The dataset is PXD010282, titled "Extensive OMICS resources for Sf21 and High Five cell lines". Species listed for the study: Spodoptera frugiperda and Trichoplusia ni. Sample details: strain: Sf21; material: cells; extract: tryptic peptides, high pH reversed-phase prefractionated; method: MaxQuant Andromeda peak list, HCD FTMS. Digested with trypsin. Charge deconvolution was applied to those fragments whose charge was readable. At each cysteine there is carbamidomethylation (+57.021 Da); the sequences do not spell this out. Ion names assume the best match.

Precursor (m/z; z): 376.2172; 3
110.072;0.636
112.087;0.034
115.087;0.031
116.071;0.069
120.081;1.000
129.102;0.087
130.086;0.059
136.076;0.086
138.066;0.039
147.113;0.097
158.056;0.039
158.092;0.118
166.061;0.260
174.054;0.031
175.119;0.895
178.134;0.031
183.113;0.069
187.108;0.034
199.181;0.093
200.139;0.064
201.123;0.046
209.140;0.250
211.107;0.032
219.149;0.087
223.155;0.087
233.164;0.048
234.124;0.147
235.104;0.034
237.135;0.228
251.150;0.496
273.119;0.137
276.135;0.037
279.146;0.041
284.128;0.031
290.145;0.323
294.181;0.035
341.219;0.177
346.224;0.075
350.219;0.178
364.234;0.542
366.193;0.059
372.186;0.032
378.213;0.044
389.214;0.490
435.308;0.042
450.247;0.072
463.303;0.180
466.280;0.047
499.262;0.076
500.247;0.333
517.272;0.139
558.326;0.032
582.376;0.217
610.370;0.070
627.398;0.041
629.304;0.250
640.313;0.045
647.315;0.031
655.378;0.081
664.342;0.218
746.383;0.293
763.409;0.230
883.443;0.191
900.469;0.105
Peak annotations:
175.12,y1 +R
290.15,y2 +D
389.21,y3 +V
517.27,y4 +Q
664.34,y5 +F
763.41,y6 +V
900.47,y7 +H
364.23,b3 +LIH
463.30,b4 +V
610.37,b5 +F
158.09,y1-17
273.12,y2-17
372.19,y3-17
499.26,y4-18
500.25,y4-17
647.32,y5-17
746.38,y6-17
883.44,y7-17
346.22,b3-18
199.18,a2
435.31,a4
582.38,a5
209.14,internal HV-28
223.16,internal IH-28
237.14,internal HV
251.15,internal IH
276.14,internal FQ
350.22,internal IHV
110.07,imm H
112.09,imm R-17
120.08,imm F
First choice: LIHVFQVDR
ID confidence: confident
Formula: C52H83N15O13
Measured neutral mass: 1125.630 Da
Order not shown by the fragments: none